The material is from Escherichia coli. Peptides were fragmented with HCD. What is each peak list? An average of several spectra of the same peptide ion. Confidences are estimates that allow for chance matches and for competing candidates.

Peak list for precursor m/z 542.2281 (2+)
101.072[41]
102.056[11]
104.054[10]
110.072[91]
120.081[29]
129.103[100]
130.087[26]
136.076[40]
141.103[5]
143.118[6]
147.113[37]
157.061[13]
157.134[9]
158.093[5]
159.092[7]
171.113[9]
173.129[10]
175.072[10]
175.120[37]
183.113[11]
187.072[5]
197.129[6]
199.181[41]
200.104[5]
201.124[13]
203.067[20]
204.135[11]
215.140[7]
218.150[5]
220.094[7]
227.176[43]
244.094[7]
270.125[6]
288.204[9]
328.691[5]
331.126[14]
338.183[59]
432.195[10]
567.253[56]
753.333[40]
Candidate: SDQWGGDYR (confidence 99%)
Elemental formula: C46H62N14O17; Backbone bonds with an ion: 5 of 8; Protein: 2,4-dienoyl-CoA reductase [(2E)-enoyl-CoA-producing] (fadH, P42593)
Fragment matches: 101.072 imm(Q), 136.076 imm(Y), 158.093 y1-NH3, 159.092 imm(W), 175.072 a2, 175.120 y1, 203.067 b2, 331.126 b3, 338.183 y2, 432.195 y7-H2O++, 567.253 y5, 753.333 y6